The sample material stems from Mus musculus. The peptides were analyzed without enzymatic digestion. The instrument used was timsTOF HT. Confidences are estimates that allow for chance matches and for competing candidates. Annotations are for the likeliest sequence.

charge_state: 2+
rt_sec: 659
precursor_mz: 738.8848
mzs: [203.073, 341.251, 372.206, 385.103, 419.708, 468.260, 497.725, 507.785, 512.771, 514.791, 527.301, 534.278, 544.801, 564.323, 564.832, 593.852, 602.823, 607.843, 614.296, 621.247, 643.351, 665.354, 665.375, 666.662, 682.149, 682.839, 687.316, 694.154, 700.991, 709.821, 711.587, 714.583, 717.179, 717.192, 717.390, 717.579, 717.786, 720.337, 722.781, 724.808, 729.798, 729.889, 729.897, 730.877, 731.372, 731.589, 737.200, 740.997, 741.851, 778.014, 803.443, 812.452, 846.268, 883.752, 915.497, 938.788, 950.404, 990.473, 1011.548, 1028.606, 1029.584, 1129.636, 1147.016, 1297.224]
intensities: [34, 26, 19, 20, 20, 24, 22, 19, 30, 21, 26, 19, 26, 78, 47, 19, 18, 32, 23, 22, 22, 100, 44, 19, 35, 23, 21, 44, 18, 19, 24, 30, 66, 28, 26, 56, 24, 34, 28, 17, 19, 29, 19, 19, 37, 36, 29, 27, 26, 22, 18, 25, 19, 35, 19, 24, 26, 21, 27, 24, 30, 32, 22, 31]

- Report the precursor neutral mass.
  1475.755 Da, the result of (m/z minus 1.00728) times 2.

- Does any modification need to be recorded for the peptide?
  The answer is no.

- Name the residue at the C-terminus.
  E = glutamate.

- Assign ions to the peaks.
  y8	950.40
b3 +LKV	341.25
b9²⁺	514.79
b10²⁺ +V	564.32
b11²⁺ +S	607.84
b12²⁺ +D	665.35
b9-NH3	1011.55

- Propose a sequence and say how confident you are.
  LKVVSRDETVSDE
Certainty: 0.99

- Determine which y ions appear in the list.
  y8.

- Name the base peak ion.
  m/z 665.354 is b12²⁺: the first 12 residues (LKVVSRDETVSD), charge 2+.

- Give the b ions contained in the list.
  b3, b9, b10, b11 and b12.